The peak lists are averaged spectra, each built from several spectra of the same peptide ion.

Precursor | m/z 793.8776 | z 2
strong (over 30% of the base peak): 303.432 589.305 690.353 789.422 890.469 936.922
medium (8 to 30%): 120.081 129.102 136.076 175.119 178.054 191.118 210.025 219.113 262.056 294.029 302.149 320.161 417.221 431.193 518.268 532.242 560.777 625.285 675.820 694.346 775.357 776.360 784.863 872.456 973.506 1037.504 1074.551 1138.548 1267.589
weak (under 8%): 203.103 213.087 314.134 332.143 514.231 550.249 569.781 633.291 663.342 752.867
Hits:
1. FATETM(+15.99)TVTATGNAR [very high, 99%]
Mods: oxidation on M6; Chemical formula: C65H107N19O25S; Order not shown by the fragments: F1-A2, G12-A14
Assignments:
120.081 imm(F)
175.119 y1
191.118 a2
219.113 b2
302.149 b3-H2O
314.134 int TET-H2O
320.161 b3
332.143 int TET
417.221 y4
431.193 b4-H2O
518.268 y5
532.242 b5-H2O
550.249 b5
560.777 y11-H2O++
569.781 y11++
589.305 y6
633.291 b6-CH4SO
675.820 y13-H2O++
690.353 y7
789.422 y8
872.456 y9-H2O
890.469 y9
973.506 y10-CH4SO
1037.504 y10
1074.551 y11-CH4SO
1138.548 y11
1267.589 y12

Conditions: Species: Escherichia coli. Fragmentation by HCD.